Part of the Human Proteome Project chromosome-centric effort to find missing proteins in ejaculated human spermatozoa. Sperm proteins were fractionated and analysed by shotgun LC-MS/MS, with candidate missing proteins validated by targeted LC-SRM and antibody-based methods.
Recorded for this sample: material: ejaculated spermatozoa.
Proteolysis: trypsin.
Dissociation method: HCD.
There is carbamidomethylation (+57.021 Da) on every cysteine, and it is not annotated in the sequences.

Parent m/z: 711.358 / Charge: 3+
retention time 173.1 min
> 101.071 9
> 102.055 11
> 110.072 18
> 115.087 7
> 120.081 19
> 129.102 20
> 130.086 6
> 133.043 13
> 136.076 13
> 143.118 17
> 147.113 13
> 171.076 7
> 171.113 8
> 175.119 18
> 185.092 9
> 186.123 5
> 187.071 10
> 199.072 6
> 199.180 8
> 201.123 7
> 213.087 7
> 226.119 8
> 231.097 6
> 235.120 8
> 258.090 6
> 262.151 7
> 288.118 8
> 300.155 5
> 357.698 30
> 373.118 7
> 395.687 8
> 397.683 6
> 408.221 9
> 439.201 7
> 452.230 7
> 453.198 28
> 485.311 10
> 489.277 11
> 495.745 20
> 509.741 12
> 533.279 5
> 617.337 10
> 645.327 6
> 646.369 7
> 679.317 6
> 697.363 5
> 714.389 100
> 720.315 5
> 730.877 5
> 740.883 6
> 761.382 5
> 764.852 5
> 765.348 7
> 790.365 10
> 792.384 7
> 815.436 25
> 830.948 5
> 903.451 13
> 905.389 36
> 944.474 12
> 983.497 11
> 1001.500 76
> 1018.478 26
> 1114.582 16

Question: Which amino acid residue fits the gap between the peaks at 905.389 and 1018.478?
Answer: The peaks are 113.089 apart, matching leucine or isoleucine (L/I) with residue mass 113.084.

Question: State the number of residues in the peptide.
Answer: Its length is 19 residues.

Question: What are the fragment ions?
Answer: y1 at 175.119 | y2 at 262.151 | y4 at 489.277 | y5 at 617.337 | y6 at 714.389 | y6++ at 357.698 | y7 at 815.436 | y7++ at 408.221 | y8 at 944.474 | y9 at 1001.500 | y10 at 1114.582 | b2 at 213.087 | b3 at 373.118 | b6 at 720.315 | b8 at 905.389 | b8++ at 453.198 | b9 at 1018.478 | b9++ at 509.741 | y6-NH3 at 697.363 | y9-H2O at 983.497 | a2 at 185.092 | internal LG-CO at 143.118 | internal LG at 171.113 | internal GE at 187.071 | internal LS at 201.123 | internal PQ at 226.119 | internal ET at 231.097 | internal PH at 235.120 | internal PC at 258.090 | internal GET at 288.118 | internal LGE at 300.155 | internal PHLGQ at 533.279 | internal PHLGQI at 646.369 | imm. Q at 101.071 | imm. E at 102.055 | imm. H at 110.072 | imm. C(cam) at 133.043

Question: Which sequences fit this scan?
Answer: DPCPHLGQILGETPQNLSR (prob. 99%)